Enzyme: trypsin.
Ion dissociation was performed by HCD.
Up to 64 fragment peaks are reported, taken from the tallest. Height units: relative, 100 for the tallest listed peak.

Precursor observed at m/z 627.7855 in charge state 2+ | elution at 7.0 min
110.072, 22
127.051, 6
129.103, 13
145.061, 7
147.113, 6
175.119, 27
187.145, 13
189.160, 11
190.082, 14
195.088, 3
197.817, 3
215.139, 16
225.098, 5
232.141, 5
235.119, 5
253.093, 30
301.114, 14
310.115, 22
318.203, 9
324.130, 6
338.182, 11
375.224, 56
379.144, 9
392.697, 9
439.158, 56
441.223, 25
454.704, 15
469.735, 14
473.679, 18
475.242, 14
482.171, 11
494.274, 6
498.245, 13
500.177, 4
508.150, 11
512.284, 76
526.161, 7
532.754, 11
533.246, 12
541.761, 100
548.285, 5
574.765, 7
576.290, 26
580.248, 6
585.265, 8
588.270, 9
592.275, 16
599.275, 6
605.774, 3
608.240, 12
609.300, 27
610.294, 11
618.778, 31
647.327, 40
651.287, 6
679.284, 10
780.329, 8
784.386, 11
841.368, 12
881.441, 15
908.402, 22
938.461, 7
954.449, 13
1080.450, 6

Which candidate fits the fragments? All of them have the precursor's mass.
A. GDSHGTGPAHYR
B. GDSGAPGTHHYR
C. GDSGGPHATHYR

Option C. b and y ions that find a matching peak: 8 for A, 10 for B and 18 for C.

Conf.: near certain
Peaks accounted for:
- y1, 175.119
- y2, 338.182
- y3, 475.242
- y4, 576.290
- y5, 647.327
- y6, 784.386
- y6^2, 392.697
- y7, 881.441
- y7^2, 441.223
- y8, 938.461
- y8^2, 469.735
- y9^2, 498.245
- y10^2, 541.761
- y11^2, 599.275
- b7, 608.240
- b8, 679.284
- b9, 780.329
- b11, 1080.450
- y10-H2O^2, 532.754
- y10-NH3^2, 533.246
- a2, 145.061
- a7, 580.248
- a8, 651.287
- precursor-H2O^2, 618.778
- internal PH, 235.119
- imm. H, 110.072